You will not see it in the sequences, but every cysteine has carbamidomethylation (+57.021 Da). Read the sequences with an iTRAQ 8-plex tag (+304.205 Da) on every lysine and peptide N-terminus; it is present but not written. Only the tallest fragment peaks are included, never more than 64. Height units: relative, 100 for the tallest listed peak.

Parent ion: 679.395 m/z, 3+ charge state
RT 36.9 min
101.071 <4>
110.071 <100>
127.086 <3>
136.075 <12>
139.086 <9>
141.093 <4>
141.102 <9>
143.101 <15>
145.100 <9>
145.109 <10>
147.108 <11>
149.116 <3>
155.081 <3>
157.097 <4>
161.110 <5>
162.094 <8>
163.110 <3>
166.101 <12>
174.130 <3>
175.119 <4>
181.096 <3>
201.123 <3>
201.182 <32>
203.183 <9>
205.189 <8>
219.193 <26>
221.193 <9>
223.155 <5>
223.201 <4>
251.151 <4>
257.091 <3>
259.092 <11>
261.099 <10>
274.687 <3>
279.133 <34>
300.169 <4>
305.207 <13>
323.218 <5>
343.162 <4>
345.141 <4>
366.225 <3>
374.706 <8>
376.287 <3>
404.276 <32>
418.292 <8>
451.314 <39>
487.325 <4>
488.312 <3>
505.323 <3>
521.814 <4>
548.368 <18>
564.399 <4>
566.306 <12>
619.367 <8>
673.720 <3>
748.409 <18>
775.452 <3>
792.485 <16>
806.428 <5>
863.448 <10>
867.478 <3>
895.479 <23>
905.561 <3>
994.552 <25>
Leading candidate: VTNEFVHINNLK
Confidence: very strong, 99%
Competing matches: none in contention
Modified residues: only the fixed ones; Formula: C78[13C]14H150N24[15N]2O25; Explained intensity: 45%; Bond coverage: 10 of 11
Peaks accounted for: 451.314 is y1, 564.399 is y2, 792.485 is y4, 905.561 is y5, 521.814 is y6++, 404.276 is b1, 505.323 is b2, 619.367 is b3, 748.409 is b4, 895.479 is b5, 994.552 is b6, 566.306 is b7++, 775.452 is y4-NH3, 376.287 is a1, 867.478 is a5, 673.720 is precursor-NH3+++, 223.155 is int. HI-CO, 251.151 is int. HI, 110.071 is imm. H

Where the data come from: Digestion was done with trypsin. Analysis was carried out on Q Exactive.